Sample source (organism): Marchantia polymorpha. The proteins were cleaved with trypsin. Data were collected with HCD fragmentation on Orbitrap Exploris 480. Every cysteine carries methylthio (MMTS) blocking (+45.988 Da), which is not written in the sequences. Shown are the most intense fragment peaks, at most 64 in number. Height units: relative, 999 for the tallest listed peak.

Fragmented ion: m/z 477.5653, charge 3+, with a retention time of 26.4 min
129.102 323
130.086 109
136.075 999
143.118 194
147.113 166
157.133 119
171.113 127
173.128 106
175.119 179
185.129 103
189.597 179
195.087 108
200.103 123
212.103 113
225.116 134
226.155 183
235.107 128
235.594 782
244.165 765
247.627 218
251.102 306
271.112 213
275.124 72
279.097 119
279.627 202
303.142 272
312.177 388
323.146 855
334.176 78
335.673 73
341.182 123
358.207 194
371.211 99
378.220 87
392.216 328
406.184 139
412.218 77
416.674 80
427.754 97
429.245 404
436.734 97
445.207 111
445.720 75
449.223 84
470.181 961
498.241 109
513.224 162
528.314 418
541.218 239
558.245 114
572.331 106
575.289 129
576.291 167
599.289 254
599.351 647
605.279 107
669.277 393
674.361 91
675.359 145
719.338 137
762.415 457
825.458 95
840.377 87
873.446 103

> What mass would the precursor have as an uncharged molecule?
Neutral mass: 1429.674 Da; formula: (m/z − 1.00728) × 3.

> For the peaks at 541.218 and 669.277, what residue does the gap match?
gap=128.059; residue=glutamine (Q); residue mass=128.059

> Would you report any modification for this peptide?
Modified: yes (oxidation on M5).

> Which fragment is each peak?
{"y1 +K": 147.113, "y2 +P": 244.165, "y3 +N": 358.207, "y4 +A": 429.245, "y5 +V": 528.314, "y6 +A": 599.351, "y7 +Y": 762.415, "b2 +HG": 195.087, "b4 +GA": 323.146, "b5 +M[Oxidation]": 470.181, "b5 2+": 235.594, "b6 +A": 541.218, "b6 2+": 271.112, "b7 +Q": 669.277, "b8 2+ +Y": 416.674, "y1-H2O": 129.102, "y1-NH3": 130.086, "y2-H2O": 226.155, "y3-NH3": 341.182, "y4-NH3": 412.218, "y8-NH3": 873.446, "b5-CH4SO": 406.184, "b7-CH4SO": 605.279, "a6": 513.224, "internal AV-CO": 143.118, "internal AV": 171.113, "internal AQ": 200.103, "internal NP": 212.103, "internal YA": 235.107, "internal YAV": 334.176, "imm(Y)": 136.075}

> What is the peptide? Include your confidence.
HGGAM[Oxidation]AQYAVANPK
Reliability: 99%

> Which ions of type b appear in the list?
b2, b4, b5, b6, b7 and b8.

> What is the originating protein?
Enoyl reductase (ER) domain-containing protein (AXG93_3818s1420, A0A176VGW6), residues 276 to 289 (not unique: other genes encoding it, 1).